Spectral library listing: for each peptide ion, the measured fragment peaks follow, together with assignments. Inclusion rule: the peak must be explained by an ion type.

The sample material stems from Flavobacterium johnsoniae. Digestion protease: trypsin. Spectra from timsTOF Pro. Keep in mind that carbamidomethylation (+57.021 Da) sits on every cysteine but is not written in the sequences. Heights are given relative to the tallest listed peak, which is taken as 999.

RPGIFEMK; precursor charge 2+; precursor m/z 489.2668
278.15 175 y2
350.69 47 b6++
407.20 34 y3
424.27 77 b4
543.34 129 a5
571.34 129 b5
672.38 216 a6
675.31 23 int PGIFEM
683.35 41 b6-NH3
700.38 757 b6
821.42 141 y7
831.42 149 b7
977.53 999 precursor
Match probability: 99%

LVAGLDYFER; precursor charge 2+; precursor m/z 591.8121
242.15 36 int AGL
450.22 46 y7++
614.28 72 y4
729.32 297 y5
842.40 26 y6
899.43 110 y7
952.46 28 y8-H2O
970.46 999 y8
1069.53 68 y9
1070.53 81 y9 M+1
Match probability: 99%